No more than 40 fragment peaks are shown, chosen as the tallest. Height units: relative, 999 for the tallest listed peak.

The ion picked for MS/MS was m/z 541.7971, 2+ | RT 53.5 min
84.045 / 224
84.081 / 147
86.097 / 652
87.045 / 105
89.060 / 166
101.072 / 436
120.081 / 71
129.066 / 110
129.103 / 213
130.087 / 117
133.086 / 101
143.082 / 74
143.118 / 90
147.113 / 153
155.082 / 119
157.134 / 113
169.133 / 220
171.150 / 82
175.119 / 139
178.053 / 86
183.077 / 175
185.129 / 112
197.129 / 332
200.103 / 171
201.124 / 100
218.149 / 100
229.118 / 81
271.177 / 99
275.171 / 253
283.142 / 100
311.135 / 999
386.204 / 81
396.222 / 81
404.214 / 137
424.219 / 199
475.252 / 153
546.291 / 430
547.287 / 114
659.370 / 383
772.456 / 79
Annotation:
  147.113 y1
  218.149 y2
  275.171 y3
  404.214 y4
  475.252 y5
  546.291 y6
  659.370 y7
  772.456 y8
  183.077 b2
  311.135 b3
  424.219 b4
  129.103 y1-H2O
  130.087 y1-NH3
  201.124 y2-NH3
  386.204 y4-H2O
  84.045 a1
  155.082 a2
  283.142 a3
  396.222 a4
  129.066 int(GA)
  143.082 int(AA)
  157.134 int(LA-CO)
  185.129 int(LA)
  200.103 int(AQ)
  84.081 imm K-NH3
  86.097 imm L/I
  101.072 imm Q
Likeliest peptide: (pyro)-QAQILAAEGAK
Match confidence: 99%
PTMs: cyclisation to pyroglutamate on the N-terminus
Formula: C47H79N13O16
Theoretical neutral mass: 1081.5768 Da
Precursor mass error: +2.7 ppm
Share of listed intensity explained: 78%
Bond coverage: 9 of 10
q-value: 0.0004
Source protein: SPFH domain/band 7 family protein (MSMEI_3074, I7FLD9)
Taxon: Mycolicibacterium smegmatis
Neutral mass: 1081.580 Da
Residues the ladder does not order: Q1-A2

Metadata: The origin of the sample is Mycolicibacterium smegmatis MC2 155. Proteins were cut into peptides with trypsin. Acquisition instrument: Q Exactive.